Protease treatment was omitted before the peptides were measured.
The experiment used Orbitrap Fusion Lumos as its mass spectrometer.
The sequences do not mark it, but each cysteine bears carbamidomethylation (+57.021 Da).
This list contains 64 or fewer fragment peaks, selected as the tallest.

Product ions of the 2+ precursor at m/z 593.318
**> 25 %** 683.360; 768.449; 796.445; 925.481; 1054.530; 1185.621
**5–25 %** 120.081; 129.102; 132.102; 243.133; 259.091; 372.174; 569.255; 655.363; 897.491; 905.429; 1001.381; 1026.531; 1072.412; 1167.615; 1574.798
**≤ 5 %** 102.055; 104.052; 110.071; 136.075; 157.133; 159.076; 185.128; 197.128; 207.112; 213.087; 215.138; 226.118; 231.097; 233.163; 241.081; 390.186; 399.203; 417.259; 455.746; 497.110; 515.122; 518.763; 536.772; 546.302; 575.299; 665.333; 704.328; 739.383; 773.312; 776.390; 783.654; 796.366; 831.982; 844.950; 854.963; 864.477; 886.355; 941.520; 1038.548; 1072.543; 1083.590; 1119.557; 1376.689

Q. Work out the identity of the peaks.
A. y1 +L = 132.102; y3 +EE = 390.186; y8 = 1038.548; b3 +FIR = 417.259; b4 +E = 546.302; b5 +H = 683.360; b6 +I = 796.445; b7 +E = 925.481; b8 +E = 1054.530; y2-H2O = 243.133; y3-H2O = 372.174; b8-H2O++ = 518.763; a2 = 233.163; a5 = 655.363; a6 = 768.449; a7 = 897.491; a8 = 1026.531; prec = 1185.621; internal EE-CO = 231.097; internal EE-H2O = 241.081; internal EE = 259.091; immonium E = 102.055; immonium H = 110.071; immonium F = 120.081

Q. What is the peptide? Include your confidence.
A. FIREHIEEL - near certain, 99%